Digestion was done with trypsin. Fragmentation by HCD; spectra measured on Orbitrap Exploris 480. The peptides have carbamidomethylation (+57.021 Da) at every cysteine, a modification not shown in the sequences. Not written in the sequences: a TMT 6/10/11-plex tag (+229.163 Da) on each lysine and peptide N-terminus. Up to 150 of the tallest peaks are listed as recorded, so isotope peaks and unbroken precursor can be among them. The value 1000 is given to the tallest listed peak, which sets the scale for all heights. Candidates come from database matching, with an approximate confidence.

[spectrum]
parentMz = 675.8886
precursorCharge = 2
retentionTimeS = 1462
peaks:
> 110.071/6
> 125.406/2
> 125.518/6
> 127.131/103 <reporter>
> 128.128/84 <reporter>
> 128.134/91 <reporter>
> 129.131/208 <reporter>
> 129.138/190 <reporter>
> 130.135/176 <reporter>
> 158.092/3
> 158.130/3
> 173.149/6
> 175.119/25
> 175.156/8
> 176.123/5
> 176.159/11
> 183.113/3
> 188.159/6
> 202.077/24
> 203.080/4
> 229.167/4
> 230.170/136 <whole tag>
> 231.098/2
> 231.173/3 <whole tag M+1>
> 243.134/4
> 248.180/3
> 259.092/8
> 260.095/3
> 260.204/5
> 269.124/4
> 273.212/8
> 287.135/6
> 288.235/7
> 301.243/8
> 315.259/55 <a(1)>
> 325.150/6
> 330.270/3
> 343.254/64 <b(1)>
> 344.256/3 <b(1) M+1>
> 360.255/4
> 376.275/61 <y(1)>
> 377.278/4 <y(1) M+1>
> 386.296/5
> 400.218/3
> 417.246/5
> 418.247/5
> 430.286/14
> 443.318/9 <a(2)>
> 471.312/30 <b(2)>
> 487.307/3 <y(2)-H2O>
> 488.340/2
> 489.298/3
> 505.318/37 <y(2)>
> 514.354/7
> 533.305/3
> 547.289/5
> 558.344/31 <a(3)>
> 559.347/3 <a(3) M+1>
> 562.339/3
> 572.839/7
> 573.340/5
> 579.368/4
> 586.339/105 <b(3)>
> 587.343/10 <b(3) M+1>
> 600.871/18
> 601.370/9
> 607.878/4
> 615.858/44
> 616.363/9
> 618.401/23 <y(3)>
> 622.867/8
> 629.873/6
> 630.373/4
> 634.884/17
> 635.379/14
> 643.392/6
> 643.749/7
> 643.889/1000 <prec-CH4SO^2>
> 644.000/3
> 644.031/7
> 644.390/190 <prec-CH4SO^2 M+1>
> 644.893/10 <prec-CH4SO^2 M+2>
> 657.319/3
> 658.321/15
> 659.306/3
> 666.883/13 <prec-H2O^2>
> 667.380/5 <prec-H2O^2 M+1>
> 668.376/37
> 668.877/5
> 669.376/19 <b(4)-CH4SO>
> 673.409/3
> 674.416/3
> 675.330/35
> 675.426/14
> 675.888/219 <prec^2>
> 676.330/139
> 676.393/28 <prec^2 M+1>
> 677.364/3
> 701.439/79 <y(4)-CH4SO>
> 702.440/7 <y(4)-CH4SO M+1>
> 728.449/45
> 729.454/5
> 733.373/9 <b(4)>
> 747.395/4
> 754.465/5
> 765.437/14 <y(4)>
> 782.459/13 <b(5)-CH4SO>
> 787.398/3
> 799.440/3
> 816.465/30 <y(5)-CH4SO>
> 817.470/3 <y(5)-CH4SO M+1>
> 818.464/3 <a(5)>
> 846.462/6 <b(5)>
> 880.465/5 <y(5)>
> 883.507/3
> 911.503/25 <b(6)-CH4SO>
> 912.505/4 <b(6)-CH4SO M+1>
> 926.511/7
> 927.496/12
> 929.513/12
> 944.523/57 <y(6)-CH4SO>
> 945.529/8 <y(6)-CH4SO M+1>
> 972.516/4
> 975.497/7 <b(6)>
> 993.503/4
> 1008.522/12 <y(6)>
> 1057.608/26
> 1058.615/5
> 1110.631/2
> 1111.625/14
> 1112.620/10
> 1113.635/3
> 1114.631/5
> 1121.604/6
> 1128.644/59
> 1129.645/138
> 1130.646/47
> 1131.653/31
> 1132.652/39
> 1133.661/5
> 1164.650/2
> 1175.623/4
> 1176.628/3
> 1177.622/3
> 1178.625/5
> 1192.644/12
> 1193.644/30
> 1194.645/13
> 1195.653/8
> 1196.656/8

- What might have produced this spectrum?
  IQDM(+15.99)IEK
How sure: 99%

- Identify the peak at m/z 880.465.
  m/z: 880.465 | Ion: y(5) | Description: the last 5 residues (DMIEK), charge 1+

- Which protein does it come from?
  Sigma-54-dependent Fis family transcriptional regulator (EG352_01895, A0A1Z3VZM3, Chryseobacterium indologenes), residues 158 to 164 (not unique: other genes encoding it, 2).